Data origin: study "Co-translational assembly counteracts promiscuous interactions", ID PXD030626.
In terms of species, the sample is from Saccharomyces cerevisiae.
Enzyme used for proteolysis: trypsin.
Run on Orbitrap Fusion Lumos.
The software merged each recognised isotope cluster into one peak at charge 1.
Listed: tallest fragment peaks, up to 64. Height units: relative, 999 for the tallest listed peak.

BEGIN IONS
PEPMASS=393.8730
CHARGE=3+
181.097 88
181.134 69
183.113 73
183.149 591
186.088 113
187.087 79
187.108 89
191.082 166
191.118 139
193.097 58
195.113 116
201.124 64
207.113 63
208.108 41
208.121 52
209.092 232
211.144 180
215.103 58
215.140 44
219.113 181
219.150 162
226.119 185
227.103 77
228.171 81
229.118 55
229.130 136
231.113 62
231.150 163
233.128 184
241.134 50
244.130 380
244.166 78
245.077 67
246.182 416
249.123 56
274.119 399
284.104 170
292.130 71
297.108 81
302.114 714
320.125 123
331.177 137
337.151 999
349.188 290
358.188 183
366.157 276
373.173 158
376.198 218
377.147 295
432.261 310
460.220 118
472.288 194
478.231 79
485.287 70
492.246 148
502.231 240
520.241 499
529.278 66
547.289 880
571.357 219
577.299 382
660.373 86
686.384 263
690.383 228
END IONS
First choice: KDEFIDWVK
Match confidence: almost certain
Mods: none; Calculated mass: 1178.5972 Da; Share of listed intensity explained: 29%; Cleavages seen: 6 of 8; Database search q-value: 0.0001; Species: Saccharomyces cerevisiae
Assignments: 547.289 y4, 520.241 b4, 246.182 y2, 244.130 b2, 432.261 y3, 502.231 b4-H2O, 226.119 b2-H2O, 373.173 b3, 492.246 a4, 660.373 y5, 228.171 y2-H2O, 227.103 b2-NH3, 529.278 y4-H2O, 208.121 y3-NH3 2+